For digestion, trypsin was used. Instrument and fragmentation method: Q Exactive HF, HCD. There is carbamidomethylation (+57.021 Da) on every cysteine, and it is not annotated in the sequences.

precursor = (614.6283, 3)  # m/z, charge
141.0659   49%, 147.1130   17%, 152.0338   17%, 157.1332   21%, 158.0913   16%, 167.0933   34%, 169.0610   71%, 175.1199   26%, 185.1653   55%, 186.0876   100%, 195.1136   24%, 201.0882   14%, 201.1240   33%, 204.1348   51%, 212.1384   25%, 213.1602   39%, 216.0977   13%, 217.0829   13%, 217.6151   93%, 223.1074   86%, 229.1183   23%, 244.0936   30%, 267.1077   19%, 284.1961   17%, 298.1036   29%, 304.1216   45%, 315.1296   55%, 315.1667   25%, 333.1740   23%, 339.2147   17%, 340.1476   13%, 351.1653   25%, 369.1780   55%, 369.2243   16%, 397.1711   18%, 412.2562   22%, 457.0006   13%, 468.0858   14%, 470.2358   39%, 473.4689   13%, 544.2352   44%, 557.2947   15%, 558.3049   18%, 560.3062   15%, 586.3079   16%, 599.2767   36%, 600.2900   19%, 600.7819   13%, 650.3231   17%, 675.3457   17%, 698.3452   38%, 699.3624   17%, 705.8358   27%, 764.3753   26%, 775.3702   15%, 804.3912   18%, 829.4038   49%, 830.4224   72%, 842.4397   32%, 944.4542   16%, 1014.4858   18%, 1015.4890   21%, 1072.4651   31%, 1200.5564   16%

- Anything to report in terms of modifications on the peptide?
  Negative.

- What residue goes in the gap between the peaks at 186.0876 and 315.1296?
  The separation is 129.0420, consistent with glutamate (E) at residue mass 129.0426.

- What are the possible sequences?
  ANEVEVKNEMVEHEGK (99%)

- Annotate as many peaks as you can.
  y(1) (147.1130); a(2) (158.0913); y(3)(2+) (167.0933); b(2)-NH3 (169.0610); b(2) (186.0876); y(2) (204.1348); b(3)-NH3 (298.1036); b(3) (315.1296); y(3)-H2O (315.1667); y(3) (333.1740); b(4)-NH3 (397.1711); y(4) (470.2358); y(5) (599.2767); y(10)(2+) (600.7819); y(11)(2+) (650.3231); y(6) (698.3452); y(12)-H2O(2+) (705.8358); y(13)(2+) (764.3753); y(9) (1072.4651); y(10) (1200.5564)